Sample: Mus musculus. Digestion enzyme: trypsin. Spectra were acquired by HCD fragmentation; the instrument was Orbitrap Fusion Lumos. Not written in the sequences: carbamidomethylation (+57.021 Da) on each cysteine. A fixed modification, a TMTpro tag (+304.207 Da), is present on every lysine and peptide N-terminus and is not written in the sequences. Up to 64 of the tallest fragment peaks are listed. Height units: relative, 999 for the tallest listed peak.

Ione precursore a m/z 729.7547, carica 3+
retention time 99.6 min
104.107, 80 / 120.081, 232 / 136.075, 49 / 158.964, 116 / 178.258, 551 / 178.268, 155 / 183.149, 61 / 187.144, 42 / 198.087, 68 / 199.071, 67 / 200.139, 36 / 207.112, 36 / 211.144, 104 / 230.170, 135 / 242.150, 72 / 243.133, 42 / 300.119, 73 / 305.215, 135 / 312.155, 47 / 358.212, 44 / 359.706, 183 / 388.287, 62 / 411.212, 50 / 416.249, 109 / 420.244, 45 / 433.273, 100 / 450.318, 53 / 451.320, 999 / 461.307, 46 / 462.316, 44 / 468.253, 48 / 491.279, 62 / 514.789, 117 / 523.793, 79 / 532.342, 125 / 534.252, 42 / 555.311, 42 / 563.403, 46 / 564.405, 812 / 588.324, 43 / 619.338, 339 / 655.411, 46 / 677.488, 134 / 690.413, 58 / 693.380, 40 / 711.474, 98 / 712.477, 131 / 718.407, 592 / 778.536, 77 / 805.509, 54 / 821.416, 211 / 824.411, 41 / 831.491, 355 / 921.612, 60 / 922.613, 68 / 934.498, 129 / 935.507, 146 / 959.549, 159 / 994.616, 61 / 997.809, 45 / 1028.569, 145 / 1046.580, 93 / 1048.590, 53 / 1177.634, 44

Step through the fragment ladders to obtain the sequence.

The 3+ precursor at m/z 729.7547 corresponds to a neutral mass of 2186.242 Da.

y ladder as read from the C-terminus, with water plus a proton (19.018) as the base:
y1 451.320: +432.302 = K(+304.21)
y2 564.405: +113.085 = L/I
y3 677.488: +113.083 = L/I
y4 778.536: +101.048 = T
y6 994.616: +216.080 = a gap that fits D + T, or E + S (order open)
Mass difference, last y ion to MH+: 1192.63 = a gap, left open

Starting from a proton (1.007), the b series reads from the N-terminus:
b1 420.244: +419.237 = D with the terminal +304.21
b2 491.279: +71.035 = A
b3 619.338: +128.059 = Q
b4 718.407: +99.069 = V
b5 831.491: +113.084 = L/I
b6 959.549: +128.058 = Q
b7 1046.580: +87.031 = S

Between the cleavages of b 1046.580 and y 994.616, by the precursor mass: 147.06 = F

Result: DAQVLQSF(216.080 Da)TLLK, incomplete where a mass is shown. L stands for leucine or isoleucine, which have the same mass.

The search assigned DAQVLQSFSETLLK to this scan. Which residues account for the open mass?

216.080 = SE (calculated 216.075)
The peptide's calculated mass is 2186.244 Da.

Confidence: 0.99
Interpreted peaks:
  451.320 y1
  564.405 y2
  677.488 y3
  778.536 y4
  994.616 y6
  420.244 b1
  491.279 b2
  619.338 b3
  718.407 b4
  831.491 b5
  959.549 b6
  1046.580 b7
  1028.569 b7-18
  690.413 a4
  242.150 internal-LQ
  120.081 immonium F
  305.215 intact tag
Probably mixed in: QVCEIIESPLFLK (3+, m/z 728.76): b2 532.342, y3 711.474, b4 821.416, y5 921.612, b5 934.498